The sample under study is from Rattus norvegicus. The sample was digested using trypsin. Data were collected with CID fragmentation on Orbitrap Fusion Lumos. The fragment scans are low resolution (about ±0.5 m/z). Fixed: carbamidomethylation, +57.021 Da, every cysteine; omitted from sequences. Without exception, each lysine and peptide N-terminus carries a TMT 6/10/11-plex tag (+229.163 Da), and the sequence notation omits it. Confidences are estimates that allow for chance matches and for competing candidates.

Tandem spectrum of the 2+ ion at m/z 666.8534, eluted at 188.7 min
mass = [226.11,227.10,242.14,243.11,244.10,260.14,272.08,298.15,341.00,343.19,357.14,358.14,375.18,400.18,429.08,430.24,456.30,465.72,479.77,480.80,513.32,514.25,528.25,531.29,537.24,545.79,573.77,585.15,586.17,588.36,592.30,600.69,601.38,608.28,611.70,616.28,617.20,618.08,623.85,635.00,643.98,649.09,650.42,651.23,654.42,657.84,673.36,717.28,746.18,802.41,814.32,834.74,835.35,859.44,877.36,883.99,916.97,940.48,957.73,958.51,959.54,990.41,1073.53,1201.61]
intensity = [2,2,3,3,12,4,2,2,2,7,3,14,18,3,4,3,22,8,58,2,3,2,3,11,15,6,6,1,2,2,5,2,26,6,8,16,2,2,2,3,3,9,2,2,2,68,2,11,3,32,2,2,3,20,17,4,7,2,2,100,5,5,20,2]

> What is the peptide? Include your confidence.
ILCGEGVDQL
Reliability: 99%

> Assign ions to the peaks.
[(958.51, "b7"), (657.84, "p-H2O^2+"), (802.41, "b5"), (456.30, "b2"), (1073.53, "b8"), (859.44, "b6"), (375.18, "y3"), (877.36, "y8"), (616.28, "b3"), (358.14, "y3-NH3"), (531.29, "y5"), (717.28, "y7"), (343.19, "b1"), (990.41, "y9"), (959.54, "b7 iso1"), (260.14, "y2"), (357.14, "y3-H2O"), (242.14, "y2-H2O"), (513.32, "y5-H2O"), (673.36, "b4"), (617.20, "b3 iso1"), (940.48, "b7-H2O"), (588.36, "a3"), (1201.61, "b9")]

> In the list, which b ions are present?
b1, b2, b3, b4, b5, b6, b7, b8 and b9.

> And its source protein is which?
2-aminomuconic semialdehyde dehydrogenase (Aldh8a1, D3ZXY4), residues 352 to 361.

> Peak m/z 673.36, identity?
m/z 673.36 represents b4, namely the first 4 residues (ILCG), charge 1+.